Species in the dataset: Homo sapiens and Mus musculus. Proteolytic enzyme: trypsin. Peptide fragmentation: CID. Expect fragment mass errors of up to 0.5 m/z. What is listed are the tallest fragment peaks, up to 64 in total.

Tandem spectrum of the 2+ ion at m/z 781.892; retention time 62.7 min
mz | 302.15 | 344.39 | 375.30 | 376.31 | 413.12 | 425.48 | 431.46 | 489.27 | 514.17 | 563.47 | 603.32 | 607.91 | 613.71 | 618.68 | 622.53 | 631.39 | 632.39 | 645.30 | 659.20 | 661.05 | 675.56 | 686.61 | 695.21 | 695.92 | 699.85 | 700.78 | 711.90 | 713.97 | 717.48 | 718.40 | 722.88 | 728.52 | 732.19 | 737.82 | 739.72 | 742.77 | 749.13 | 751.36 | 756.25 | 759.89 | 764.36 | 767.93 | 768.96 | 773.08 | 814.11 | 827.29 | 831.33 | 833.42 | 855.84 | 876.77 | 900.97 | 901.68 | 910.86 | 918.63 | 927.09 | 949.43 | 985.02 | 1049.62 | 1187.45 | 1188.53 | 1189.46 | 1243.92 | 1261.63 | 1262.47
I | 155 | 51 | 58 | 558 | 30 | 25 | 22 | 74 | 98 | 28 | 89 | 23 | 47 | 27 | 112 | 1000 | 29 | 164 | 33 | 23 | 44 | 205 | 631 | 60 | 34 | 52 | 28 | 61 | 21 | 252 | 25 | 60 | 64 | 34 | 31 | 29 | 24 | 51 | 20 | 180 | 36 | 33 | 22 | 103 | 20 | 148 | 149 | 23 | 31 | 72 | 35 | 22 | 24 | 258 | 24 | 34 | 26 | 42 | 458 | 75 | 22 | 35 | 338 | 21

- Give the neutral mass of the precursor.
  1561.769 Da = 2 × (m/z − 1.00728).

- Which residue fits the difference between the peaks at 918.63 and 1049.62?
  They sit 130.99 apart, and that matches methionine (M) (residue mass 131.04).

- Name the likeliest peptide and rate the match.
  [Acetyl]-MQPDMSLDNIK[TMT6plex] (99%)

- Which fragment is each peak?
  - b2, 302.15
- y1, 376.31
- y2, 489.27
- b4, 514.17
- y3, 603.32
- y9-H2O²⁺, 622.53
- y9²⁺, 631.39
- b5, 645.30
- y10-H2O²⁺, 686.61
- y10²⁺, 695.21
- y4, 718.40
- b6, 732.19
- p-H2O²⁺, 773.08
- b7-H2O, 827.29
- y5, 831.33
- y6, 918.63
- y7, 1049.62
- b10, 1187.45
- b10 iso1, 1188.53
- y9, 1261.63
- y9 iso1, 1262.47

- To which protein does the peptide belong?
  Receptor-interacting serine/threonine-protein kinase 1 (Ripk1, Q60855, Mus musculus), residues 1 to 11.

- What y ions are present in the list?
  y1, y2, y3, y4, y5, y6, y7, y9 and y10.